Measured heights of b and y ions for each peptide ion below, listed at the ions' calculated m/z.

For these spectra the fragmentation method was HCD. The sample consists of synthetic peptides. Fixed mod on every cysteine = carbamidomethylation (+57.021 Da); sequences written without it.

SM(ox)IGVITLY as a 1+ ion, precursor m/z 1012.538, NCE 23
235.07 | 3 b2
295.17 | 2 y2
348.16 | 3 b3
405.18 | 9 b4
504.25 | 59 b5
509.30 | 7 y4
617.33 | 82 b6
665.39 | 4 y6
718.38 | 62 b7
778.47 | 11 y7
831.46 | 100 b8

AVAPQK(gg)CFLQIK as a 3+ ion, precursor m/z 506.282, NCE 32
147.11 | 15 y1
171.11 | 54 b2
242.15 | 13 b3
260.20 | 19 y2
388.26 | 10 y3
501.34 | 12 y4
508.75 | 5 b8(2+)
525.79 | 3 y7(2+)
589.82 | 6 y8(2+)
638.35 | 100 y9(2+)
648.41 | 13 y5
673.87 | 49 y10(2+)
808.44 | 19 y6
1016.50 | 8 b8
1050.58 | 17 y7
1129.58 | 3 b9
1178.64 | 8 y8

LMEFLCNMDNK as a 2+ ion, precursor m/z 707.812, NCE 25
147.11 | 8 y1
245.13 | 65 b2
261.16 | 24 y2
374.17 | 47 b3
376.18 | 15 y3
391.15 | 2 y6(2+)
447.69 | 6 y7(2+)
507.22 | 11 y4
521.24 | 21 b4
585.75 | 9 y9(2+)
621.27 | 23 y5
634.33 | 10 b5
651.27 | 13 y10(2+)
781.30 | 77 y6
794.36 | 3 b6
894.38 | 60 y7
908.40 | 2 b7
1039.44 | 3 b8
1041.45 | 71 y8
1154.47 | 15 b9
1170.49 | 100 y9
1268.51 | 1 b10
1301.53 | 12 y10

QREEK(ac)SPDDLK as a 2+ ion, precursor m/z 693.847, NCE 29
147.11 | 40 y1
260.20 | 72 y2
285.17 | 2 b2
375.22 | 18 y3
490.25 | 2 y4
543.25 | 8 b4
564.25 | 11 b9(2+)
587.30 | 19 y5
620.79 | 3 b10(2+)
674.34 | 10 y6
713.36 | 16 b5
800.39 | 25 b6
1012.47 | 29 b8
1102.53 | 3 y9
1127.50 | 100 b9
1240.58 | 32 b10

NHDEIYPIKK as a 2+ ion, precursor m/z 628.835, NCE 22
252.11 | 100 b2
485.34 | 33 y4
571.81 | 67 y9(2+)
609.26 | 33 b5
772.33 | 67 b6
982.46 | 33 b8
1005.56 | 100 y8

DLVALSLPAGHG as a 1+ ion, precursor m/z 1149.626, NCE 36
213.10 | 17 y2
229.12 | 14 b2
270.12 | 18 y3
328.19 | 26 b3
341.16 | 6 y4
399.22 | 26 b4
438.21 | 100 y5
512.31 | 8 b5
551.29 | 11 y6
599.34 | 7 b6
638.33 | 8 y7
751.41 | 3 y8
822.45 | 3 y9
1074.59 | 1 b11

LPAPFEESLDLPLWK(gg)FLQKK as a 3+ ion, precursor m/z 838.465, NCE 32
147.11 | 13 y1
211.14 | 73 b2
275.21 | 50 y2
282.18 | 35 b3
403.27 | 18 y3
651.39 | 100 y9(2+)
663.42 | 35 y5
707.93 | 23 y10(2+)
871.42 | 18 b8
905.56 | 49 y6
930.02 | 23 y14(2+)
994.55 | 62 y15(2+)
1068.08 | 20 y16(2+)
1091.64 | 49 y7
1099.53 | 59 b10
1116.61 | 89 y17(2+)
1152.13 | 44 y18(2+)
1212.61 | 21 b11
1301.77 | 86 y9